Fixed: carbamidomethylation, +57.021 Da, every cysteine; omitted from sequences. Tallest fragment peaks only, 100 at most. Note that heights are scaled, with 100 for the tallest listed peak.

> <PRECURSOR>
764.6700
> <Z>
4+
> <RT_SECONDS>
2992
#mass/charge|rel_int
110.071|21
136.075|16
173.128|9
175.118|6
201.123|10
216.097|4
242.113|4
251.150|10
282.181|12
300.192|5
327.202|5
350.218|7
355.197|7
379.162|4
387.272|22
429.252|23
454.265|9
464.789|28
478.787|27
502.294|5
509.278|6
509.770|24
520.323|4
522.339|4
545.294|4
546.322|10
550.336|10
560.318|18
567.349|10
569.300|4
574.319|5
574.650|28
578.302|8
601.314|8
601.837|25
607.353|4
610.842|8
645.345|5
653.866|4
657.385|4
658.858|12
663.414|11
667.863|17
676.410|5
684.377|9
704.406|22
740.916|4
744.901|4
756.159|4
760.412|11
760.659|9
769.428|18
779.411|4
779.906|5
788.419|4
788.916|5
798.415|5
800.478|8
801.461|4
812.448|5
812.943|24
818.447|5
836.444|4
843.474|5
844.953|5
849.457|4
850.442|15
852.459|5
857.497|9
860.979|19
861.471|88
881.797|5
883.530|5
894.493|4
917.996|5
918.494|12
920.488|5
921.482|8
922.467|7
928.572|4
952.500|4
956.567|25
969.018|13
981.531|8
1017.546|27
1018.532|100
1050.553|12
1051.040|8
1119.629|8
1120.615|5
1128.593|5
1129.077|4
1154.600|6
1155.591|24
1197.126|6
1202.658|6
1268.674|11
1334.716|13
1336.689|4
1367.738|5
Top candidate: LSVLHIHGVYTNPSGIVLHPAGYQN[Deamidated]VLR
Certainty: high, 95%
Species: Homo sapiens
Precursor neutral mass: 3054.651 Da
Peak identities:
175.118: y1 +R
387.272: y3 +VL
502.294: y4 +N[Deamidated]
850.442: y7 +GYQ
921.482: y8 +A
1018.532: y9 +P
509.770: y9²⁺
1155.591: y10 +H
578.302: y10²⁺
1268.674: y11 +L
1367.738: y12 +V
684.377: y12²⁺
740.916: y13²⁺ +I
769.428: y14²⁺ +G
812.943: y15²⁺ +S
861.471: y16²⁺ +P
574.650: y16³⁺
918.494: y17²⁺ +N
969.018: y18²⁺ +T
1050.553: y19²⁺ +Y
1128.593: y21²⁺ +GV
1197.126: y22²⁺ +H
798.415: y22³⁺
881.797: y24³⁺ +HI
981.531: y27³⁺ +SVL
201.123: b2 +LS
300.192: b3 +V
550.336: b5 +LH
663.414: b6 +I
800.478: b7 +H
857.497: b8 +G
429.252: b8²⁺
956.567: b9 +V
478.787: b9²⁺
1119.629: b10 +Y
560.318: b10²⁺
610.842: b11²⁺ +T
1334.716: b12 +N
667.863: b12²⁺
788.419: b15²⁺ +PSG
844.953: b16²⁺ +I
894.493: b17²⁺ +V
852.459: y16-H2O²⁺
282.181: b3-H2O
1202.658: b11-H2O
601.837: b11-H2O²⁺
658.858: b12-H2O²⁺
779.411: b15-H2O²⁺
779.906: b15-NH3²⁺
836.444: b16-NH3²⁺
173.128: a2
522.339: a5
928.572: a9
760.412: p-NH3⁴⁺
216.097: TN internal
242.113: PSG internal
251.150: LH internal
350.218: VLH internal
355.197: PSGI internal
379.162: YTN internal
454.265: PSGIV internal
567.349: PSGIVL internal
110.071: immonium H
136.075: immonium Y
760.659: p-NH3⁴⁺ M+1
788.916: b15²⁺ M+1

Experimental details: Species of origin: Homo sapiens. The digest was prepared with trypsin. Dissociation method: HCD.